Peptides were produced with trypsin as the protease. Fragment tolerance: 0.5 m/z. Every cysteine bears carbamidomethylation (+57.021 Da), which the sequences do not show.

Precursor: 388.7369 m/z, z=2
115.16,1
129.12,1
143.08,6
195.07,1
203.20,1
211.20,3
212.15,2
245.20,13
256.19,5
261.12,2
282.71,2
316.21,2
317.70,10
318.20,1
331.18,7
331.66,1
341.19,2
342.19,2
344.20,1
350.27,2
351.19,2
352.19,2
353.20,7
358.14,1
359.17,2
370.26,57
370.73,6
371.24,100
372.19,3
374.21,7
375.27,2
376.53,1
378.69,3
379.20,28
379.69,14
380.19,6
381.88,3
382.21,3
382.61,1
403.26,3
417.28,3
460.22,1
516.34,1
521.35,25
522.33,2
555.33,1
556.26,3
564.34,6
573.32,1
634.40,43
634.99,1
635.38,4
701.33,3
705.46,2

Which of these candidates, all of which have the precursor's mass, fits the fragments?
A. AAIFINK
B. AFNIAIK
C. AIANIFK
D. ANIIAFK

AAIFINK, option A.

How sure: very high
Explained peaks: b(2) (143.08) | b(3) (256.19) | y(5) 2+ (317.70) | y(6) 2+ (353.20) | y(3) (374.21) | y(3) 13C (375.27) | p-H2O 2+ (379.69) | b(4) (403.26) | y(4) (521.35) | y(4) 13C (522.33) | y(5) (634.40)